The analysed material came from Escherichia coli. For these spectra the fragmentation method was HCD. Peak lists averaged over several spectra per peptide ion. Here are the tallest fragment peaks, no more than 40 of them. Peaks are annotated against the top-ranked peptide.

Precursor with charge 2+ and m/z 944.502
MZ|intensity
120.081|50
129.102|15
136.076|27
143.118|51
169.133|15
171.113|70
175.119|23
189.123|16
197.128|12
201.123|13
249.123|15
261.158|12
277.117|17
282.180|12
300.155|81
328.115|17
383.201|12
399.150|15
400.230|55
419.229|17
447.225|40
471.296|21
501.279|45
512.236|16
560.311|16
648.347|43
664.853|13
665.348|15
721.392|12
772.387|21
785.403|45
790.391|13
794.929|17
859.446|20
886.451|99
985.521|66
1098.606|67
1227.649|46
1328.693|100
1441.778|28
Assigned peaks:
m/z 120.081: F immonium
m/z 143.118: a2
m/z 171.113: b2
m/z 175.119: y1
m/z 201.123: int(VT)
m/z 249.123: int(FT)
m/z 261.158: int(FL)
m/z 277.117: int(EF)
m/z 300.155: b3
m/z 383.201: y3-NH3
m/z 400.230: y3
m/z 419.229: a4
m/z 447.225: b4
m/z 501.279: y4
m/z 560.311: b5
m/z 648.347: y5
m/z 664.853: y11++
m/z 665.348: y11++ iso1
m/z 721.392: y12++
m/z 772.387: b7-H2O
m/z 785.403: y6
m/z 790.391: b7
m/z 794.929: y13++
m/z 859.446: y14++
m/z 886.451: y7
m/z 985.521: y8
m/z 1098.606: y9
m/z 1227.649: y10
m/z 1328.693: y11
m/z 1441.778: y12
Interpretation: AVEFLTELVTHFTPQR (confidence 99%)
Explained intensity: 87%
Bond coverage: 13 of 15
Protein: Malate synthase A (aceB, P08997)
Protein positions: 29-44
Taxon: Escherichia coli
Stretches of unproven order: A1-V2, P14-Q15